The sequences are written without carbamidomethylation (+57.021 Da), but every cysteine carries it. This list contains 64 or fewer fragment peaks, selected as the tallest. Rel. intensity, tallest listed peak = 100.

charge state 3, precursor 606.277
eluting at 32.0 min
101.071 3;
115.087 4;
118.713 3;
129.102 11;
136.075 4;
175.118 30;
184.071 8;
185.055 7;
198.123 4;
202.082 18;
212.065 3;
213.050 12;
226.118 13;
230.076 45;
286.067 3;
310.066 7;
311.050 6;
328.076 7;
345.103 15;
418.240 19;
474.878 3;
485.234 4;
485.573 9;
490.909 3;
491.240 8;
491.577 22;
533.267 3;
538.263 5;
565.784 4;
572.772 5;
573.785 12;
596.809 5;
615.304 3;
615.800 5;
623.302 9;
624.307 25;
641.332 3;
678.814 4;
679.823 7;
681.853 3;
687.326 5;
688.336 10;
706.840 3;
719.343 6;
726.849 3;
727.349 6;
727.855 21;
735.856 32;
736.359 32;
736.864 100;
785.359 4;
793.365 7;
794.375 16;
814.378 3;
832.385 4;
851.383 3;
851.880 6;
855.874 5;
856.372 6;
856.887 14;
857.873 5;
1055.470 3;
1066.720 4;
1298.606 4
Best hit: NDDPQTASRP(ox)WDKDR
P(correct): 45%
Other possibilities: NDDPQTASRPW(ox)DKDR (45%)
Positional isomers that this scan does not fully resolve.
Protein match: 3-oxoacyl-[acyl-carrier-protein] synthase I, chloroplastic (AXG93_1200s1550, A0A176WKY2); Protein positions: 280-294; Measured neutral mass: 1815.809 Da
Fragment ions, assuming the first:
175.118,y1
418.240,y3
533.267,y4
719.343,y5
832.385,y6
538.263,y8++
573.785,y9++
624.307,y10++
688.336,y11++
736.864,y12++
491.577,y12+++
794.375,y13++
851.880,y14++
230.076,b2
345.103,b3
814.378,y6-H2O
615.304,y10-H2O++
615.800,y10-NH3++
679.823,y11-NH3++
727.855,y12-H2O++
212.065,b2-H2O
213.050,b2-NH3
328.076,b3-NH3
202.082,a2
198.123,internal PQ-CO
226.118,internal PQ
485.234,internal PQTAS
641.332,internal PQTASR
101.071,Q immonium

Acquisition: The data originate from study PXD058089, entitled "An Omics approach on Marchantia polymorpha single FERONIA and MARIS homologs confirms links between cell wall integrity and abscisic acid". Derived from Marchantia polymorpha. Recorded for this sample: run type: fraction series; material: thallus with rhizoids; pooled conditions: Tak-1, Tak-2, Mpfer-1, Mpmri-1; extract: strong cation exchange fractionation; fraction: SCX fraction 8. Enzymatic digestion was performed using trypsin. Peptides were fragmented with HCD and the spectra were recorded on Q Exactive Plus.